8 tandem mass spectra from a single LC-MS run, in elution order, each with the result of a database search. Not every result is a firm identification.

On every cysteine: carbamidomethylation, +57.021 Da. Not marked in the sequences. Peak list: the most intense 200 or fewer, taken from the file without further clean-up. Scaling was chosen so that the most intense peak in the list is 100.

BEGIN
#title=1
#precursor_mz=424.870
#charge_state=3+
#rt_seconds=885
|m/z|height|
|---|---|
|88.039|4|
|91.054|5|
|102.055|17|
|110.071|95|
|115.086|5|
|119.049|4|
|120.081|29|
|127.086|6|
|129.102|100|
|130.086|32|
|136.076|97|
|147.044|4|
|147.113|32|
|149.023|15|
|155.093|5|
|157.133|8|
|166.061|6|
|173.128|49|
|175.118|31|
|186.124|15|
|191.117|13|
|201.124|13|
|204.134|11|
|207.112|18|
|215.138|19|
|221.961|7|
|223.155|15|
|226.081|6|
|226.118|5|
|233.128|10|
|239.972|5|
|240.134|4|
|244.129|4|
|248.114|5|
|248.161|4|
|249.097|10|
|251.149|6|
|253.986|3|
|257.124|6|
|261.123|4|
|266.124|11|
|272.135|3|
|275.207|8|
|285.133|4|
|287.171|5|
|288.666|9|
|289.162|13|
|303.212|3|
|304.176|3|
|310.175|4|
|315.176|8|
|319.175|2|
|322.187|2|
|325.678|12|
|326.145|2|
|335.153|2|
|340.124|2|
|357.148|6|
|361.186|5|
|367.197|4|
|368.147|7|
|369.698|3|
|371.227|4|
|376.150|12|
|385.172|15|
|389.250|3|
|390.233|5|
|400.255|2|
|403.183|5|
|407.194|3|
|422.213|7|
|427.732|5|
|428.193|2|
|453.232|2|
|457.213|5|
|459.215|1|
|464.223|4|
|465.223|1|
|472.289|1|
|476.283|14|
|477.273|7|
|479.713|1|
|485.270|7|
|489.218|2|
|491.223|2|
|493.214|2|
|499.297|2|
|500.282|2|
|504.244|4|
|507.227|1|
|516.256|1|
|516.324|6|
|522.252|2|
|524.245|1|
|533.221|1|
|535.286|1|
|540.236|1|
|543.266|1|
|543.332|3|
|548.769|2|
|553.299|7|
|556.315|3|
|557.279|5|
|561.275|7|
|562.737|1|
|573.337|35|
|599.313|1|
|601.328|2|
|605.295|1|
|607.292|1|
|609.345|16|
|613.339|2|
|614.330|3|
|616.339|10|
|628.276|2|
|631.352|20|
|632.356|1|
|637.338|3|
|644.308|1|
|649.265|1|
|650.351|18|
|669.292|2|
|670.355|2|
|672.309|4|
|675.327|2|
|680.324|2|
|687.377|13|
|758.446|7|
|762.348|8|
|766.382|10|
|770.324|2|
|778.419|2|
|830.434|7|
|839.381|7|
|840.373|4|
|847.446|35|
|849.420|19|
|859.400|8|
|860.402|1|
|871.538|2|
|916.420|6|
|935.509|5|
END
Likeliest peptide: unknown

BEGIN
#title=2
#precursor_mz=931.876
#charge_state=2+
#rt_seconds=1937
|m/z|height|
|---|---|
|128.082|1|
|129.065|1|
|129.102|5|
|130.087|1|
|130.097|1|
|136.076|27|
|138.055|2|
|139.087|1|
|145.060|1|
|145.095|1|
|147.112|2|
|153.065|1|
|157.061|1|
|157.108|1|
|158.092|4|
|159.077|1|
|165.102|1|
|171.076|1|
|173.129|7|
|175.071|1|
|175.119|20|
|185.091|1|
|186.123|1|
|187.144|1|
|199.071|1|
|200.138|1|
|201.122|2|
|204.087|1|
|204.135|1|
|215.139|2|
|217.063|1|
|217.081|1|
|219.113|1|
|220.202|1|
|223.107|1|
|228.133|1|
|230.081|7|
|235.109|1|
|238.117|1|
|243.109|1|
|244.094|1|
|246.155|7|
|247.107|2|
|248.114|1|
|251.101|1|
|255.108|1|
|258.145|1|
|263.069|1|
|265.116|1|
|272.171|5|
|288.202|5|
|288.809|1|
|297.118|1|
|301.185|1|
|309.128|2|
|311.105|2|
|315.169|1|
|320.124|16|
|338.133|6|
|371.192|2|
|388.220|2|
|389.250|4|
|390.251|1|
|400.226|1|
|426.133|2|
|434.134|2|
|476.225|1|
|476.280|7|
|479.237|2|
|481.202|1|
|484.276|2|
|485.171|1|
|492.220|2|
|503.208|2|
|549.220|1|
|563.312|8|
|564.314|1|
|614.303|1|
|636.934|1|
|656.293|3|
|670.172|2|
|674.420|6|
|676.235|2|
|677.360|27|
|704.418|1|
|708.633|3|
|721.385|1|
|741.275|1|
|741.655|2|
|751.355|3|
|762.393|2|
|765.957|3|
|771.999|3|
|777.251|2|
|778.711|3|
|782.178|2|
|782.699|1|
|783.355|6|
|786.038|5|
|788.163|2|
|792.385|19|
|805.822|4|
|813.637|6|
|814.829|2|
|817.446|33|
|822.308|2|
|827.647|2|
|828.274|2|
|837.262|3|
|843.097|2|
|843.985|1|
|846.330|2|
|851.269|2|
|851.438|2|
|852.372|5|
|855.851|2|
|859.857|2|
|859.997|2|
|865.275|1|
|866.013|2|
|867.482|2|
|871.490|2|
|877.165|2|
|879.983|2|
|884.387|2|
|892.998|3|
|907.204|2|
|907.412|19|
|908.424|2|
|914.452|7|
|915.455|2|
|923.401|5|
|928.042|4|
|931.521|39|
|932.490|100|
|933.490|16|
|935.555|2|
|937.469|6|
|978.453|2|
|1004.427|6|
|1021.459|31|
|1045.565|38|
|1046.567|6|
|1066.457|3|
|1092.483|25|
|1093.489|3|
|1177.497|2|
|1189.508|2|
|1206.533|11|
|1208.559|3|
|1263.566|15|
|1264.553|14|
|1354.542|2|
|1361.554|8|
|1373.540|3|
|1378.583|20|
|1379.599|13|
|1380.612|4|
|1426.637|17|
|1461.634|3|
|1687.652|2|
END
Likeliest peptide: none found

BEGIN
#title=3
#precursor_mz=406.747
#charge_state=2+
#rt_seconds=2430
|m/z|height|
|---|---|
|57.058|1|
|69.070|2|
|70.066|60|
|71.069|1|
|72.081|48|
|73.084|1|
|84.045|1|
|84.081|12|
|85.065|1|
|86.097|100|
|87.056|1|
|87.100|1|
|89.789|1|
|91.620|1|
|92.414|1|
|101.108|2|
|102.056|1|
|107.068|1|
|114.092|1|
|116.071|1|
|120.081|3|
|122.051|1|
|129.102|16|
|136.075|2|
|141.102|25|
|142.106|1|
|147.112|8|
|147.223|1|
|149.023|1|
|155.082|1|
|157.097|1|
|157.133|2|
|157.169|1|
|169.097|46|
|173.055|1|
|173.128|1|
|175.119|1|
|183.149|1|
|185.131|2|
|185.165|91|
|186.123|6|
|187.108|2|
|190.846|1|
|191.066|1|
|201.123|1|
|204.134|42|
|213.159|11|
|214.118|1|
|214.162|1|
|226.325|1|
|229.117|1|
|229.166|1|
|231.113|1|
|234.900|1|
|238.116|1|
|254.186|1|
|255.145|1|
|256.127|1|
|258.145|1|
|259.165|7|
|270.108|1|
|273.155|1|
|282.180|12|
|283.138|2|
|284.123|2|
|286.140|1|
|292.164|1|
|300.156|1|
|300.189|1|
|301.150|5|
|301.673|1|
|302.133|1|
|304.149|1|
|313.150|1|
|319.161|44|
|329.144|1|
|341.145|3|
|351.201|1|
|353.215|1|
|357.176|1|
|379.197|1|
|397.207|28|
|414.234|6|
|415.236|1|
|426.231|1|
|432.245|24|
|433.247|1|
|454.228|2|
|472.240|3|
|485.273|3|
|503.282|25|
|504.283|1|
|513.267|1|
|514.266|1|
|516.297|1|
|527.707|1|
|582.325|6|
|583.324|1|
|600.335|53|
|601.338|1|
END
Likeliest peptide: none found

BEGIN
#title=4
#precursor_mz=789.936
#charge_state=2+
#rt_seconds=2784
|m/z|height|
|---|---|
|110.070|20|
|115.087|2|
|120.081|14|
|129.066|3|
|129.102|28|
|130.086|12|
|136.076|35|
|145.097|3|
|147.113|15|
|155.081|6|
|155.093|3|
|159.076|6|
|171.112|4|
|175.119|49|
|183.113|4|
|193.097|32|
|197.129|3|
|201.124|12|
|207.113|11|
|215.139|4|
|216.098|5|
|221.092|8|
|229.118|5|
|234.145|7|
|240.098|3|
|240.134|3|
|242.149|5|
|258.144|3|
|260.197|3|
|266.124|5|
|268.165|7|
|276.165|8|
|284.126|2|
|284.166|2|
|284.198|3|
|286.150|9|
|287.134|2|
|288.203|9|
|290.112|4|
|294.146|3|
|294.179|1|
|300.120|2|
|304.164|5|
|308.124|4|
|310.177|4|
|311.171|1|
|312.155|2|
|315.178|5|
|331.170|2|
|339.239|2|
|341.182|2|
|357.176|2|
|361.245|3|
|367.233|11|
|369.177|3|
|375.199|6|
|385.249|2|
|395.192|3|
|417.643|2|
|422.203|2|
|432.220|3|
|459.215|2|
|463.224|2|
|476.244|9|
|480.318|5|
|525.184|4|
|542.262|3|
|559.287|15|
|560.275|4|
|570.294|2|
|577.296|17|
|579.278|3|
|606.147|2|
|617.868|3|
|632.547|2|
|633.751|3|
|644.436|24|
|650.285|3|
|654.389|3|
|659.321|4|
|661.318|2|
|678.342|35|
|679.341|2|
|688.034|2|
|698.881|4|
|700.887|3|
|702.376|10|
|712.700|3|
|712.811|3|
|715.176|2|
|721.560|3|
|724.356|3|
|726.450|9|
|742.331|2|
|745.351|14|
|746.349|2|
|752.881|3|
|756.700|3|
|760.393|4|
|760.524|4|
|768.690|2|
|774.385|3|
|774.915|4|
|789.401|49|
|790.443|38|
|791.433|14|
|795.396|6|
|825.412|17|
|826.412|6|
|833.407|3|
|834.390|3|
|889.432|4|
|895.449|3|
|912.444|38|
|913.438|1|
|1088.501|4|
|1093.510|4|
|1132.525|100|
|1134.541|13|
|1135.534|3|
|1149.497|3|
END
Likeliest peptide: unassigned

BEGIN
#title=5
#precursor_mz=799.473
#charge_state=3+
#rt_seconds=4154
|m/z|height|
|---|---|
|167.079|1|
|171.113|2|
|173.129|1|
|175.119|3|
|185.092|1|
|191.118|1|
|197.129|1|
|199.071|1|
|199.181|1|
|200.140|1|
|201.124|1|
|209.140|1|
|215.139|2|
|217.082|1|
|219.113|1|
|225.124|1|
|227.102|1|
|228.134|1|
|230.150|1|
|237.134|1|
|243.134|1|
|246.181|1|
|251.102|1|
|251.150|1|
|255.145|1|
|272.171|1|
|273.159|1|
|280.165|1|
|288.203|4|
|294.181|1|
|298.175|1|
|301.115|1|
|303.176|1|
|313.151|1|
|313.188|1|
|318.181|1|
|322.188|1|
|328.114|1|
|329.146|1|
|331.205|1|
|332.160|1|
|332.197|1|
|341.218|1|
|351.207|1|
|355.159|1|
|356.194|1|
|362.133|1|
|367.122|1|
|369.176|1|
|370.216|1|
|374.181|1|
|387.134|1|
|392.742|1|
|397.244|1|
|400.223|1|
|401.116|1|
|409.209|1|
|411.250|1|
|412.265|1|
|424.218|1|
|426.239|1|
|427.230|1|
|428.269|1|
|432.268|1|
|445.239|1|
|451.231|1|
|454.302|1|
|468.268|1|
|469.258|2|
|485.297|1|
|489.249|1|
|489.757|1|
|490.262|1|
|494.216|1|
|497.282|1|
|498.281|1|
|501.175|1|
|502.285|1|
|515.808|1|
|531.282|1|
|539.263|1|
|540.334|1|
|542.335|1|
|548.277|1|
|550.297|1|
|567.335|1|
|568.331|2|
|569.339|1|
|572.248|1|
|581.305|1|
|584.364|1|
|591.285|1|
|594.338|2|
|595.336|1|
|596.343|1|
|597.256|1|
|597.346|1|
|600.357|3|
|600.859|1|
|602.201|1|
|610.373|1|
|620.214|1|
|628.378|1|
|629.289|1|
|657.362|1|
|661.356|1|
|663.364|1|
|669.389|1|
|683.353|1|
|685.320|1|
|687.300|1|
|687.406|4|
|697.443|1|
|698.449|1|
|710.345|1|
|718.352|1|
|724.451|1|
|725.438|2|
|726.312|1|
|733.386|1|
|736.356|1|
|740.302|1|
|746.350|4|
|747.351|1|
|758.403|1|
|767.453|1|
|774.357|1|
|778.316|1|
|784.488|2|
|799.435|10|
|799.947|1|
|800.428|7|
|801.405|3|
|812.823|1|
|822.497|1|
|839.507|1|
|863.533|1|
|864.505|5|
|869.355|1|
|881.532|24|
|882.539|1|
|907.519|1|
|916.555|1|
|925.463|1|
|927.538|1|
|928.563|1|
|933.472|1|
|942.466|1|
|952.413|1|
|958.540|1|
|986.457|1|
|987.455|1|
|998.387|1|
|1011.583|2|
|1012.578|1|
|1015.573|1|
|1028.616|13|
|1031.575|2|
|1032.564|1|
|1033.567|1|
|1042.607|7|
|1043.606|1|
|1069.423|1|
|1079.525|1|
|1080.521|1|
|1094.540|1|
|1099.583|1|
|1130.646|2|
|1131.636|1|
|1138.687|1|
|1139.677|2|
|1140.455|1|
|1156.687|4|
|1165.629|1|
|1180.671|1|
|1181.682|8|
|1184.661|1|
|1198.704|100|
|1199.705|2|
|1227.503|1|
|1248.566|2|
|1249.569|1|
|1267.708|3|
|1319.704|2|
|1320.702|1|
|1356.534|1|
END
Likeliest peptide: unassigned

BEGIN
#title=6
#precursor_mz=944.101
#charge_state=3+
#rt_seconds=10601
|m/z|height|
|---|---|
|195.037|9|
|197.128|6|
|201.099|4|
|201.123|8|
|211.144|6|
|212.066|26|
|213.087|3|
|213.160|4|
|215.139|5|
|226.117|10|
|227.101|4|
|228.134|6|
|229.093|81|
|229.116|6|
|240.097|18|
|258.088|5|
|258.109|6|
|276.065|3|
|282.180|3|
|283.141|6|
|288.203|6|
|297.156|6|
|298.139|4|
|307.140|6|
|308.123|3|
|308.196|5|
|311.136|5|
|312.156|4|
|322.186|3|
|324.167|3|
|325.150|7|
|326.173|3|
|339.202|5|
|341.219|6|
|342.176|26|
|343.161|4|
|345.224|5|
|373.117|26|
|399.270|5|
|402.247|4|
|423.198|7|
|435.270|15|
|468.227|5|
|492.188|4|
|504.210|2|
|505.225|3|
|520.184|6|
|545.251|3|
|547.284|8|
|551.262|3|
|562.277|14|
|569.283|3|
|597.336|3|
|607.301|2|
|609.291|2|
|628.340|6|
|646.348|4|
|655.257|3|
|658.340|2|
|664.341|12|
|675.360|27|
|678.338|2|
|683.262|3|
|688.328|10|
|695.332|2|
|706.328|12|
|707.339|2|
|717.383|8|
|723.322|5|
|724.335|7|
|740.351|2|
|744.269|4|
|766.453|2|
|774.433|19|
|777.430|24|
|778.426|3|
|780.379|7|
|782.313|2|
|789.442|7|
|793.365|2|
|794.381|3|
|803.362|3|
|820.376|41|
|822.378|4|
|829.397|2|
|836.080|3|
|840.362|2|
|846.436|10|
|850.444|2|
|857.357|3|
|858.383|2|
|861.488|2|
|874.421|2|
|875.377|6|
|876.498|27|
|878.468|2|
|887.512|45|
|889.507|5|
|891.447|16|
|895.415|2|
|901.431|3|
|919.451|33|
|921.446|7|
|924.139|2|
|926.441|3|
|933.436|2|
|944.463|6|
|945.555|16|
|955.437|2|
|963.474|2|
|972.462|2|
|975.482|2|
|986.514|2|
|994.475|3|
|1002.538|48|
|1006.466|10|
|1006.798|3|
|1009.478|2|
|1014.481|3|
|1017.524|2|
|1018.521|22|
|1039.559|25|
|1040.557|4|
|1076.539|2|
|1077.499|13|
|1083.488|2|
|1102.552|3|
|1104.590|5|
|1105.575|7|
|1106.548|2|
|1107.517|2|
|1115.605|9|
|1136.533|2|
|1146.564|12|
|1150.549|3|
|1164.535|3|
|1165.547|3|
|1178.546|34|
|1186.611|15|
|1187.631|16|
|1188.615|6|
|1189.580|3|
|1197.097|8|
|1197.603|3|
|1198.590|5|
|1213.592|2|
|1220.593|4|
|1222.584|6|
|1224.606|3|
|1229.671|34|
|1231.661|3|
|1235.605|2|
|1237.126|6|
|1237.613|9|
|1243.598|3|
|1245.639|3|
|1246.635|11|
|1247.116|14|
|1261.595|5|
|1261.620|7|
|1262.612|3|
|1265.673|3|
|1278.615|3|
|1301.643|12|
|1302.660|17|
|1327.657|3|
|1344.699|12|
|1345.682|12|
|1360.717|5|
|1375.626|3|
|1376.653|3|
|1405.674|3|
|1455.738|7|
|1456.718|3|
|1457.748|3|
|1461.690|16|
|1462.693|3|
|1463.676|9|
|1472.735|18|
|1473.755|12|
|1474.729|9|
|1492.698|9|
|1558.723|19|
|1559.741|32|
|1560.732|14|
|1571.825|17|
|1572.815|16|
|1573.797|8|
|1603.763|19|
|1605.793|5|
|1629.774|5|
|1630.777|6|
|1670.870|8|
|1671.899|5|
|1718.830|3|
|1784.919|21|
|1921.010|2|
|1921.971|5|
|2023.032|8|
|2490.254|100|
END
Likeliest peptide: HIPPNM(+15.99)LGMEEDDLVAMVM(+15.99)EQSRR
Estimated probability: 0.25
Lower-ranked matches: HIPPNM(+15.99)LGMEEDDLVAM(+15.99)VMEQSRR (confidence 0.15); HIPPNM(+15.99)LGM(+15.99)EEDDLVAMVMEQSRR (confidence 0.10)
Same sequence; the site is what is uncertain.
Fragment ions, assuming the first:
y5: 675.360
y9(2+): 562.277
b6: 706.328
y17(2+): 1006.466
b6-18: 688.328
y7: 921.446
y10: 1222.584
y14-64: 1630.777
y6: 822.378
b10: 1136.533
y5-17: 658.340
a6: 678.338
b17(2+): 955.437
Probable co-eluting peptide: NNLPPICTHNVVQDNIDLVLCNLR (3+, m/z 944.48): b2 229.093, y2 288.203, b3 342.176, y3 402.247, y6 774.433, y7 887.512, y8 1002.538, y10 1229.671, y11 1344.699, y13 1571.825, y17 2023.032, y21 2490.254

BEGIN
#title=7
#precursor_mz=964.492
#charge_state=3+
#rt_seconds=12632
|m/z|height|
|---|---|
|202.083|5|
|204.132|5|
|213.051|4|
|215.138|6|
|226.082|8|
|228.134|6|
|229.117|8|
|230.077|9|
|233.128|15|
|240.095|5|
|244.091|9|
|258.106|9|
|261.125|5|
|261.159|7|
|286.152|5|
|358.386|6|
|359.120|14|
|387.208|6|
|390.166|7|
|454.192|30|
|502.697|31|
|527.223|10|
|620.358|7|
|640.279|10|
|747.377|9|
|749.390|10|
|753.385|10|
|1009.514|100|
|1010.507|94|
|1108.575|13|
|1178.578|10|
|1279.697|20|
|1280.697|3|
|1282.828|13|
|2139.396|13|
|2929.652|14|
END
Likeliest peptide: DNEVDVLLSGLENSQGLVPYEAFVQR
Estimated probability: 0.90
Lower-ranked matches: n/a
PTMs: none
Share of listed intensity explained: 44%
Bond coverage: 7 of 25
Protein: Essential myosin light chain (Q26572)
Fragment ions:
y8: 1009.514
internal PY-28: 233.128
b3: 359.120
y9: 1108.575
y6: 749.390
y13(2+): 747.377
b2: 230.077
internal NE: 244.091
internal EV: 229.117
internal NE-18: 226.082
y5: 620.358
internal PYE: 390.166
internal VQ: 228.134
internal PY: 261.125
y2-17: 286.152
a2: 202.083
b2-17: 213.051

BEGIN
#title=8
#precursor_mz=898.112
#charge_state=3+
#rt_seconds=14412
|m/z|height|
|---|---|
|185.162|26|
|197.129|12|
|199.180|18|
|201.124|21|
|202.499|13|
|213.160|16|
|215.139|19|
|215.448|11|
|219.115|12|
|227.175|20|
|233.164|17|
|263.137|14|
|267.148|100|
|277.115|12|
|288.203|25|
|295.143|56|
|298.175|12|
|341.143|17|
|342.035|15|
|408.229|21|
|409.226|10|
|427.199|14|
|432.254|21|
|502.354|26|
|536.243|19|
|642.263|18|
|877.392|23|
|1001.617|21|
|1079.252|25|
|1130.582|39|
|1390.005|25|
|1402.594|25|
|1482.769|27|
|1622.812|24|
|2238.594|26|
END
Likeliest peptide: unassigned

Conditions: Sample from Schistosoma mansoni. The study maps the proteins of the esophagus and gut of adult Schistosoma mansoni to find vaccine candidates targeted by protective immunity. Dissected esophageal fragments and male heads were compared by shotgun proteomics with the posterior third of the male body, used as a reference proteome for relative quantification. Sample details: material: male posterior third (back end); time: adult, 45 days after mouse infection; sex: male. The proteins underwent trypsin digestion.